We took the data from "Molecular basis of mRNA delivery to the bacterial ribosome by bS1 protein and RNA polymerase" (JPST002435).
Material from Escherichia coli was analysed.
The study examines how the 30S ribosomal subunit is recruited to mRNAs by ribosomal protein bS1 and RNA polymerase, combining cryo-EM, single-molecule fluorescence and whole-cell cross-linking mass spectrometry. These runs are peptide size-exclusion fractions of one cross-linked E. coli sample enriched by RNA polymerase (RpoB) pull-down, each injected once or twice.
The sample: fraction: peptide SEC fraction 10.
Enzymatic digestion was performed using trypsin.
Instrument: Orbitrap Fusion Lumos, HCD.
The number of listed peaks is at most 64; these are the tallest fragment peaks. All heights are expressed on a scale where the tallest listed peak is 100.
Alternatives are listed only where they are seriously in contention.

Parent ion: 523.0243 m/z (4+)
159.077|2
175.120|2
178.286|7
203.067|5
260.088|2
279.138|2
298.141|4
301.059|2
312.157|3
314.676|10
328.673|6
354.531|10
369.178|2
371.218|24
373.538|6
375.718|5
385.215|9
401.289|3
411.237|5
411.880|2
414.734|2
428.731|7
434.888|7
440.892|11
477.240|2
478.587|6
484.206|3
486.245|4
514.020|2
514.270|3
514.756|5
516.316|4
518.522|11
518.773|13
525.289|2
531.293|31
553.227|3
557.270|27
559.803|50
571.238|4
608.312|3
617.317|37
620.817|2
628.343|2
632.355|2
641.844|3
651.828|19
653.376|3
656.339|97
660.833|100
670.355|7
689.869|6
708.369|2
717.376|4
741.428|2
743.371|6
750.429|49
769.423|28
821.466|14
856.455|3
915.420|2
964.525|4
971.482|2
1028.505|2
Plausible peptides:
1) VERGDVISDGPE[Methyl]APHDILR | 0.90
Modified residues: methylation on E12; Calculated monoisotopic mass: 2088.0600 Da; Mass error: +3.9 ppm; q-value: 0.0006; From protein: DNA-directed RNA polymerase subunit beta' (rpoC, P0A8T8); Precursor neutral mass: 2088.068 Da; Residues whose order the peaks leave open: V1-D5
Explained peaks: 175.120 = y1, 203.067 = int. SD, 260.088 = int. SDG, 279.138 = b5++, 298.141 = int. GPE[Methyl], 312.157 = int. PE[Methyl]A, 328.673 = b6++, 354.531 = y9+++, 369.178 = int. GPE[Methyl]A, 373.538 = y10+++, 375.718 = y6++, 401.289 = y3, 411.237 = y7++, 411.880 = y11+++, 428.731 = b8++, 440.892 = y12+++, 477.240 = b9-H2O++, 478.587 = y13+++, 486.245 = b9++, 514.756 = b10++, 516.316 = y4, 518.522 = prec-H2O++++, 518.773 = prec-NH3++++, 531.293 = y9++, 557.270 = b5, 559.803 = y10++, 608.312 = y11-H2O++, 617.317 = y11++, 628.343 = a6, 651.828 = y12-H2O++, 653.376 = y5, 656.339 = b6, 660.833 = y12++, 708.369 = y13-H2O++, 717.376 = y13++, 741.428 = a7, 750.429 = y6, 769.423 = b7, 821.466 = y7, 856.455 = b8, 964.525 = y8, 971.482 = b9, 1028.505 = b10